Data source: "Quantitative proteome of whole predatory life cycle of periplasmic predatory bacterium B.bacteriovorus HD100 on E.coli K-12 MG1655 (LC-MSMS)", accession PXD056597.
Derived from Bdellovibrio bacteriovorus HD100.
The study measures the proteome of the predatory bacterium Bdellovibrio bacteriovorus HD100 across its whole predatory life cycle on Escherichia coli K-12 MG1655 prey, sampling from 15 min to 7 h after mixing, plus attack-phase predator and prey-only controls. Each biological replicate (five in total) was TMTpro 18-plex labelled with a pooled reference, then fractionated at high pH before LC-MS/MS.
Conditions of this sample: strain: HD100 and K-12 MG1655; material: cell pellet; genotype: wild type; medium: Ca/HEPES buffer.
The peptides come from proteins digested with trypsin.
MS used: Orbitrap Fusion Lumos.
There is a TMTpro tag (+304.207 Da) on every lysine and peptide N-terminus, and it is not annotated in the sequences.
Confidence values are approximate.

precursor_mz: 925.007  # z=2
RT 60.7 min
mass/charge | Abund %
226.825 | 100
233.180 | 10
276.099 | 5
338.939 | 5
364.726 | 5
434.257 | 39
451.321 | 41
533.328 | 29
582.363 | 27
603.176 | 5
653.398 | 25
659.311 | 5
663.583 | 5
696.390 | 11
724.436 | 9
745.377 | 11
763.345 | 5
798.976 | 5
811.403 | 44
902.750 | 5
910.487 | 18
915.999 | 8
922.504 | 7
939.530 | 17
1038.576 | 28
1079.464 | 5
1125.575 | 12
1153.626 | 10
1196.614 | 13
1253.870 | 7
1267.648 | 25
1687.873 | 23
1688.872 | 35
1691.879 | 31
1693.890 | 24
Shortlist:
- EVYDVQSAAMK (confidence 99%)
PTMs: only the fixed ones
Formula: C69[13C]14H135N15[15N]4O25S
Protein match: Uncharacterized protein (Bd0221, Q6MR77)
Location: 296-306
Measured neutral mass: 1847.999 Da
Residues the ladder does not order: D4-V5, Q6-S7
Peak annotations: 451.32 -> y1, 582.36 -> y2, 653.40 -> y3, 724.44 -> y4, 939.53 -> y6, 1153.63 -> y8, 434.26 -> b1, 533.33 -> b2, 696.39 -> b3, 910.49 -> b5, 1125.58 -> b7, 1196.61 -> b8, 1267.65 -> b9, 922.50 -> y6-NH3, 916.00 -> p-H2O++